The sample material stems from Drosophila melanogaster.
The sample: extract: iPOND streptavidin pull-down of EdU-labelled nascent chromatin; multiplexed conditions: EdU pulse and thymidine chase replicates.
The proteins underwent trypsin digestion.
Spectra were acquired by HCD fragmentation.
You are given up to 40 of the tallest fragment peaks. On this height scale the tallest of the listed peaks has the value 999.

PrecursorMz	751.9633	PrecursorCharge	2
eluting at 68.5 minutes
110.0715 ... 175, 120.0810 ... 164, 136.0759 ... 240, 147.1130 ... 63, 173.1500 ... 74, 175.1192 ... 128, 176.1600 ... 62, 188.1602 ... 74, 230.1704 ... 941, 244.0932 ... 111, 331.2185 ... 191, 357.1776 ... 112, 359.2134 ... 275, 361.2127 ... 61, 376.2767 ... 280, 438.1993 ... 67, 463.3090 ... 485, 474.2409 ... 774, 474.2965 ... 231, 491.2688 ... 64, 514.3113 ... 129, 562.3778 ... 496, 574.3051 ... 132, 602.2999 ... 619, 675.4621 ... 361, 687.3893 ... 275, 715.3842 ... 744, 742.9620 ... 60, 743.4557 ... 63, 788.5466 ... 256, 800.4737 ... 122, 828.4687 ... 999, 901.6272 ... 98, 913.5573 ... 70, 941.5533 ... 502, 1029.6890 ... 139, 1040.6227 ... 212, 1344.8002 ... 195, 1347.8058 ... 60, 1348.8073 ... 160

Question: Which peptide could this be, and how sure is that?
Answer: [TMT6plex]-EDQLLIVSK[TMT6plex]
Conf.: 0.99

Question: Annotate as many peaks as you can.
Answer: 376.2767: y1 +K[TMT6plex]; 463.3090: y2 +S; 562.3778: y3 +V; 675.4621: y4 +I; 788.5466: y5 +L; 901.6272: y6 +L; 1029.6890: y7 +Q; 359.2134: b1 +[TMT6plex]-E; 474.2409: b2 +D; 602.2999: b3 +Q; 715.3842: b4 +L; 828.4687: b5 +L; 941.5533: b6 +I; 1040.6227: b7 +V; 331.2185: a1; 574.3051: a3; 687.3893: a4; 800.4737: a5; 913.5573: a6; 742.9620: prec-H2O(2+); 743.4557: prec-NH3(2+); 244.0932: internal DQ; 357.1776: internal DQL; 230.1704: intact tag

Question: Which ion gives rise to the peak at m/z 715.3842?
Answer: m/z 715.3842, ion b4, the first 4 residues (EDQL), charge 1+.

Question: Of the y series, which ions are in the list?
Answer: y1, y2, y3, y4, y5, y6 and y7.